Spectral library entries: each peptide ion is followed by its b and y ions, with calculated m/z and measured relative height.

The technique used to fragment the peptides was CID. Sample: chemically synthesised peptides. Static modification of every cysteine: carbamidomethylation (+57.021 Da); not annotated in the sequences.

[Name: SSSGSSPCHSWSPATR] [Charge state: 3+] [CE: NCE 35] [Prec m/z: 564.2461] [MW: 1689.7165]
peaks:
175.071 = 6.9 [b_2]
175.119 = 6.9 [y_1]
222.632 = 3.1 [y_4^2]
262.103 = 1.2 [b_3]
266.148 = 1.9 [y_5^2]
276.167 = 0.5 [y_2]
319.125 = 2.2 [b_4]
347.204 = 1.2 [y_3]
359.188 = 0.4 [y_6^2]
402.704 = 0.6 [y_7^2]
406.157 = 2.6 [b_5]
444.169 = 13.9 [b_9^2]
444.257 = 13.9 [y_4]
471.233 = 2.1 [y_8^2]
487.685 = 1.2 [b_10^2]
493.189 = 4.4 [b_6]
531.289 = 16.2 [y_5]
551.248 = 4.3 [y_9^2]
580.725 = 3.7 [b_11^2]
599.775 = 31.2 [y_10^2]
624.241 = 7.0 [b_12^2]
643.291 = 37.6 [y_11^2]
672.767 = 0.3 [b_13^2]
686.807 = 30.1 [y_12^2]
708.286 = 0.5 [b_14^2]
715.318 = 68.8 [y_13^2]
717.368 = 5.1 [y_6]
750.272 = 19.1 [b_8]
758.810 = 100.0 [b_15^2]
758.833 = 100.0 [y_14^2]
802.350 = 3.3 [y_15^2]
804.400 = 2.6 [y_7]
887.331 = 0.3 [b_9]
941.459 = 0.6 [y_8]
974.363 = 0.2 [b_10]
1101.489 = 0.1 [y_9]
1160.443 = 0.6 [b_11]
1198.542 = 0.1 [y_10]
1247.475 = 0.9 [b_12]
//

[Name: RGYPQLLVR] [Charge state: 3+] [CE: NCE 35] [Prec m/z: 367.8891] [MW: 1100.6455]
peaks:
107.569 = 0.8 [b_2^2]
137.597 = 0.3 [y_2^2]
175.119 = 8.7 [y_1]
189.100 = 0.7 [b_3^2]
194.139 = 9.2 [y_3^2]
214.130 = 3.5 [b_2]
237.627 = 6.1 [b_4^2]
250.681 = 11.9 [y_4^2]
274.187 = 31.7 [y_2]
301.656 = 87.7 [b_5^2]
314.711 = 2.7 [y_5^2]
358.198 = 89.6 [b_6^2]
363.237 = 1.6 [y_6^2]
377.193 = 28.4 [b_3]
387.271 = 100.0 [y_3]
414.740 = 22.1 [b_7^2]
444.769 = 6.9 [y_7^2]
464.274 = 3.1 [b_8^2]
473.279 = 2.9 [y_8^2]
474.246 = 7.3 [b_4]
500.355 = 69.6 [y_4]
602.305 = 39.6 [b_5]
628.414 = 2.2 [y_5]
715.389 = 8.9 [b_6]
828.473 = 0.1 [b_7]
//

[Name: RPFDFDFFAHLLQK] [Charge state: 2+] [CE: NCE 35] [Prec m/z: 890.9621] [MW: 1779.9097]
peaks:
254.161 = 1.9 [b_2]
275.171 = 1.5 [y_2]
388.255 = 9.6 [y_3]
401.230 = 1.1 [b_3]
463.214 = 0.3 [b_7^2]
501.340 = 9.4 [y_4]
502.290 = 2.5 [y_8^2]
516.257 = 35.0 [b_4]
572.267 = 1.3 [b_9^2]
638.398 = 11.4 [y_5]
640.796 = 80.3 [b_10^2]
663.325 = 2.7 [b_5]
709.436 = 7.2 [y_6]
753.880 = 61.3 [b_12^2]
764.385 = 1.1 [y_12^2]
778.352 = 51.3 [b_6]
812.912 = 3.1 [y_13^2]
817.909 = 100.0 [b_13^2]
856.504 = 5.5 [y_7]
925.420 = 6.0 [b_7]
1003.572 = 40.0 [y_8]
1072.489 = 12.1 [b_8]
1118.599 = 3.4 [y_9]
1143.526 = 36.8 [b_9]
1265.668 = 29.4 [y_10]
1280.585 = 19.0 [b_10]
1380.695 = 3.3 [y_11]
1393.669 = 23.6 [b_11]
1506.753 = 23.5 [b_12]
1527.763 = 8.3 [y_12]
1624.816 = 3.3 [y_13]
1634.811 = 1.2 [b_13]
//

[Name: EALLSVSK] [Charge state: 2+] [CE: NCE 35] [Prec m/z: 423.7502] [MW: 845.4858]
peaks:
147.113 = 11.7 [y_1]
201.087 = 13.9 [b_2]
234.145 = 44.0 [y_2]
267.168 = 1.3 [y_5^2]
314.171 = 3.3 [b_3]
323.710 = 42.5 [y_6^2]
333.213 = 100.0 [y_3]
359.229 = 5.9 [y_7^2]
420.245 = 2.5 [y_4]
427.255 = 0.6 [b_4]
514.287 = 5.0 [b_5]
533.329 = 34.2 [y_5]
613.356 = 1.6 [b_6]
646.413 = 11.9 [y_6]
700.388 = 4.7 [b_7]
717.451 = 5.1 [y_7]
//

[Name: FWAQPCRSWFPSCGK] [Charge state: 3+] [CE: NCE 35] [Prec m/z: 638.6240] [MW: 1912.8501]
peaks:
204.134 = 0.1 [y_2]
226.102 = 1.1 [y_4^2]
334.155 = 21.2 [b_2]
348.163 = 2.3 [y_6^2]
364.165 = 0.3 [y_3]
405.192 = 5.3 [b_3]
441.202 = 1.3 [y_7^2]
451.197 = 1.7 [y_4]
473.721 = 2.4 [b_7^2]
517.237 = 7.7 [b_8^2]
533.251 = 12.4 [b_4]
548.250 = 16.8 [y_5]
562.769 = 4.2 [y_9^2]
610.277 = 7.3 [b_9^2]
630.303 = 46.9 [b_5]
642.784 = 0.2 [y_10^2]
683.811 = 7.0 [b_10^2]
691.311 = 55.9 [y_11^2]
695.318 = 10.7 [y_6]
732.338 = 1.8 [b_11^2]
755.340 = 13.3 [y_12^2]
775.854 = 1.1 [b_12^2]
790.858 = 100.0 [y_13^2]
881.397 = 2.1 [y_7]
883.898 = 2.7 [y_14^2]
884.380 = 8.8 [b_14^2]
946.435 = 1.1 [b_7]
968.429 = 0.9 [y_8]
1033.467 = 2.4 [b_8]
1219.547 = 1.0 [b_9]
//